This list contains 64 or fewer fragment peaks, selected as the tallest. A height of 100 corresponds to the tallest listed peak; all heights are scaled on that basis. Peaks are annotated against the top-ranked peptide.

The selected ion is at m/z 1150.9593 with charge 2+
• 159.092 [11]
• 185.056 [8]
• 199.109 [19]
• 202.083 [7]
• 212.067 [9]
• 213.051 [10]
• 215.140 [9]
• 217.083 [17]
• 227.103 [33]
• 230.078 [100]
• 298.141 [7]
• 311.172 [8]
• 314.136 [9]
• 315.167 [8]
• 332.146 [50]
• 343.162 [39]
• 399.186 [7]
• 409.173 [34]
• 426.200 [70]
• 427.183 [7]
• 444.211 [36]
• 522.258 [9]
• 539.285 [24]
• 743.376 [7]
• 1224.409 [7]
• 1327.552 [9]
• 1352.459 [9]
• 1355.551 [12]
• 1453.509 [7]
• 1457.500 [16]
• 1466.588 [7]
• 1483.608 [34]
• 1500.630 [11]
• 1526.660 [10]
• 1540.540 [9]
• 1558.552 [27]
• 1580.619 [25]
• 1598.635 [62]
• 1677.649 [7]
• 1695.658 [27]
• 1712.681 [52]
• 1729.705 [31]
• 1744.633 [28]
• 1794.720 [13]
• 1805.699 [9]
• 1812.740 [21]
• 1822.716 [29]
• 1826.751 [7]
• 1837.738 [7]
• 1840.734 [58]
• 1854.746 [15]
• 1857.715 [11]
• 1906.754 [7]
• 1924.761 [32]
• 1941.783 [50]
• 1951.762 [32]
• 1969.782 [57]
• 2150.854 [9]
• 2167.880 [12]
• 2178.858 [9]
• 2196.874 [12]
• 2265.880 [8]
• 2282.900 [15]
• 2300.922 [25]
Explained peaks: immonium W 159.092, internal EP-CO 199.109, a2 202.083, b2-H2O 212.067, b2-NH3 213.051, internal LT 215.140, y2-H2O 217.083, internal EP 227.103, b2 230.078, y3-H2O 314.136, a3 315.167, y3 332.146, b3 343.162, b4-H2O 426.200, b4-NH3 427.183, b4 444.211, b5-H2O 539.285, b6 743.376, a11 1327.552, y11-H2O 1352.459, b11 1355.551, y12 1457.500, b12-NH3 1466.588, b12 1483.608, y13-H2O 1540.540, y13 1558.552, b13-H2O 1580.619, b13 1598.635, b14-NH3 1695.658, b14 1712.681, y14 1744.633, a15 1812.740, b15-H2O 1822.716, b15 1840.734, y15 1857.715, a16 1941.783, b16-H2O 1951.762, b16 1969.782, y18-H2O 2167.880, b18-NH3 2178.858, prec 2300.922
Likeliest peptide: DNLTLWTSEQEQDNQEPES plus a calcium ion in place of two protons (+37.947 Da), site not determined
Est. probability: 90%
Source protein: 14-3-3 domain-containing protein (A0A913XFX7); Residues: 226-244; Organism: Exaiptasia diaphana; Precursor neutral mass: 2299.904 Da

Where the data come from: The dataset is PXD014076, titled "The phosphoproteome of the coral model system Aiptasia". The biological source of the sample is Exaiptasia diaphana. Experimental condition: material: whole anemones; extract: TiO2 phosphopeptide enrichment after high pH fractionation. Proteins were subjected to digestion with trypsin. The software merged each recognised isotope cluster into one peak at charge 1.